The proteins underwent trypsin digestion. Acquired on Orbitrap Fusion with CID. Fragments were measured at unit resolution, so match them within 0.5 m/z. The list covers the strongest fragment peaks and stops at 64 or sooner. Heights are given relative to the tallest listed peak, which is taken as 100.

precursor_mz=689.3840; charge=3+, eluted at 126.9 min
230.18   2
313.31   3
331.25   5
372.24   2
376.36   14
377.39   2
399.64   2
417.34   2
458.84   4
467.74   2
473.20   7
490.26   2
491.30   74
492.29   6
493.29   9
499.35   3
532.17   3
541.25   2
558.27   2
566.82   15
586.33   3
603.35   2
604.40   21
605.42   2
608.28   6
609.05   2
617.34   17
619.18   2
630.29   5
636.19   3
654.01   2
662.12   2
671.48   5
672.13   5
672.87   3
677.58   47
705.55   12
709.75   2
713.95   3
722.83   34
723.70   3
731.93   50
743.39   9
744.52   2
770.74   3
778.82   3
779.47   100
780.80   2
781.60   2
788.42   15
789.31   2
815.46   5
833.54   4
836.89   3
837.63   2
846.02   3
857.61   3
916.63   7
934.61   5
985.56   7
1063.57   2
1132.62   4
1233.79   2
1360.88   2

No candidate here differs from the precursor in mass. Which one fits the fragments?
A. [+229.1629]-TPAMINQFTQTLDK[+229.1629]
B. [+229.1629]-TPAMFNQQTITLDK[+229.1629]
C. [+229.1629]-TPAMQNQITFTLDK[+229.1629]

A
The number of matched b and y ions is 18 for A, 7 for B and 7 for C.

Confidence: secure, 99%
Peak assignments: 331.25 is b1, 376.36 is y1, 377.39 is y1 isotope, 491.30 is y2, 492.29 is y2 isotope, 493.29 is b7²⁺, 499.35 is b3, 566.82 is b8²⁺, 586.33 is y3-H2O, 604.40 is y3, 617.34 is b9²⁺, 630.29 is b4, 705.55 is y4, 722.83 is b11-H2O²⁺, 731.93 is b11²⁺, 743.39 is b5, 744.52 is b5 isotope, 779.47 is b12-H2O²⁺, 788.42 is b12²⁺, 815.46 is y5-H2O, 833.54 is y5, 846.02 is b13²⁺, 857.61 is b6, 916.63 is y6-H2O, 934.61 is y6, 985.56 is b7, 1132.62 is b8, 1233.79 is b9